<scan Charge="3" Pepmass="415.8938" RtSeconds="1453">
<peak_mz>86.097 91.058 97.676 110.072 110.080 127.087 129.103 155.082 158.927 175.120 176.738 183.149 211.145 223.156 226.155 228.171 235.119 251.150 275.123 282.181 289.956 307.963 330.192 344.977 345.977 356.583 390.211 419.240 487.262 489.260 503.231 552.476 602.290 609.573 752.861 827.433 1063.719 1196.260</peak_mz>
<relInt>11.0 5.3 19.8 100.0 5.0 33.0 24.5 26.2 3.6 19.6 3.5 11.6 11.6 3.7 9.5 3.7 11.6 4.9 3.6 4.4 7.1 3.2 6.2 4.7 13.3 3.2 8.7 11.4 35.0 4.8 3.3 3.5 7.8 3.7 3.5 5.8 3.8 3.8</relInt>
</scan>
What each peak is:
175.12: y1 +R
390.21: y3 +SQ
487.26: y4 +P
602.29: y5 +D
827.43: y7 +PK
235.12: b2 +HP
419.24: b4 +LA
330.19: b3-H2O
183.15: int PL-CO
211.15: int PL
226.16: int PK
282.18: int PLA
86.10: immonium L/I
110.07: immonium H
Likeliest peptide: HPLAPKDPSQR
Conf.: 0.99
Elemental formula: C54H88N18O16 | Calculated monoisotopic mass: 1244.6626 Da | Mass error: -2.4 ppm | Matched intensity: 57% | Backbone bonds with an ion: 6 of 10 | Protein: tRNA/rRNA methyltransferase SpoU type domain-containing protein (LtaPh_3529100, A0A640KZ34) | Taxon: Leishmania tarentolae | Neutral mass: 1244.660 Da | Order taken from the database: H1-P2, L3-A4, P5-K6, S9-Q10

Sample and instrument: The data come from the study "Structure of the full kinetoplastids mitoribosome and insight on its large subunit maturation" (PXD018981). The study's record names Leishmania tarentolae and Trypanosoma cruzi cruzi. The digestion used trypsin. Acquired on Q Exactive with HCD.